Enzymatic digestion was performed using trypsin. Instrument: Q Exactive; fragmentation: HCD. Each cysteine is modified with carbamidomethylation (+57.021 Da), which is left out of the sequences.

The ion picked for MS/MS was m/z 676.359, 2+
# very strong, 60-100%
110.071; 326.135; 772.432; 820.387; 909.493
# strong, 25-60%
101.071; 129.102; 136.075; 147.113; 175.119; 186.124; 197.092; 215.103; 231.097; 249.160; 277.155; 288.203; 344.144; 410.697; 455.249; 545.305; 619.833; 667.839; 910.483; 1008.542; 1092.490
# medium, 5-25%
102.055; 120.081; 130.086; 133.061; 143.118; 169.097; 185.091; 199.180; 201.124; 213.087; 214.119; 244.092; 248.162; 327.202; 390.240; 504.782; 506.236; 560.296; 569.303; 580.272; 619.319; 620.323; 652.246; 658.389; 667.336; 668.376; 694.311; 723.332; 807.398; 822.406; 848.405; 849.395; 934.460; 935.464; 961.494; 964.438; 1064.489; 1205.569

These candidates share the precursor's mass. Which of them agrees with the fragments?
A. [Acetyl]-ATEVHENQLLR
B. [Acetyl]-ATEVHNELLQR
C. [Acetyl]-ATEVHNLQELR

The answer is C.

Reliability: almost certain, 99%
Ions assigned: 175.119 y1 +R; 288.203 y2 +L; 545.305 y4 +QE; 658.389 y5 +L; 772.432 y6 +N; 909.493 y7 +H; 455.249 y7^2; 504.782 y8^2 +V; 569.303 y9^2 +E; 619.833 y10^2 +T; 215.103 b2 +[Acetyl]-AT; 344.144 b3 +E; 580.272 b5 +VH; 694.311 b6 +N; 807.398 b7 +L; 935.464 b8 +Q; 1064.489 b9 +E; 560.296 y9-H2O^2; 197.092 b2-H2O; 326.135 b3-H2O; 667.839 prec-NH3^2; 213.087 internal TE-H2O; 231.097 internal TE; 101.071 imm. Q; 102.055 imm. E; 110.071 imm. H
Probable second peptide in the scan: RYADLTEDQLPSCESLK [z=3] - 147.113 y1; 506.236 b4; 619.319 b5; 723.332 y6; 820.387 y7; 964.438 b8; 1092.490 b9